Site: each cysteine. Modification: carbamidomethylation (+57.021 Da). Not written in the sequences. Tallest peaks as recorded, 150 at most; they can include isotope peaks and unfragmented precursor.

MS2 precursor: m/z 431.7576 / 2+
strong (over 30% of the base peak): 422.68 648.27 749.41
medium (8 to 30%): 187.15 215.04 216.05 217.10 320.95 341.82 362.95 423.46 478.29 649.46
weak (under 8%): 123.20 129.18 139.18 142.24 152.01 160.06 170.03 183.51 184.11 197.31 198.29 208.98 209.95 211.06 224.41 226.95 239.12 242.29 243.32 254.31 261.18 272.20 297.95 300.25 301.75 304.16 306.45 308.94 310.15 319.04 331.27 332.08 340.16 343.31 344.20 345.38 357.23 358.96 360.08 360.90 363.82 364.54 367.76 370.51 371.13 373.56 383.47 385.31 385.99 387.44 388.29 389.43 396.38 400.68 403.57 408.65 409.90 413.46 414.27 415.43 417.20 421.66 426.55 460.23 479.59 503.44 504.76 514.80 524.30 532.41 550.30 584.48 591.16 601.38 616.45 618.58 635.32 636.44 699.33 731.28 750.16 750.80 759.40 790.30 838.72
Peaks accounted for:
- 331.27: y3
- 478.29: y4
- 648.27: y6
- 749.41: y7
- 215.04: b2
- 385.31: b4
- 532.41: b5
- 460.23: y4-H2O
- 731.28: y7-H2O
- 254.31: b3-H2O
- 601.38: b6-H2O
- 187.15: a2
- 357.23: a4
- 422.68: precursor-H2O^2+
- 649.46: y6 13C
Peptide: ITGLFSPK
Estimated confidence: very likely, 95%
Other contenders: nothing close
PTMs: none
Elemental formula: C41H67N9O11
Monoisotopic mass: 861.4960 Da
Precursor mass error: +5.4 ppm
Intensity explained: 59%
Bonds covered: 4 of 7
Species: Serendipita vermifera
Order taken from the database: G3-L4, S6-K8

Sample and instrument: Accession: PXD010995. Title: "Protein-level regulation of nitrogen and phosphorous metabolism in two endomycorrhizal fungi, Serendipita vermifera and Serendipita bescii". Organism: Serendipita vermifera MAFF 305830. Recorded for this sample: method: 2D LC-MS/MS, LTQ Orbitrap. For digestion, trypsin was used. Fragments were measured at unit resolution, so match them within 0.5 m/z.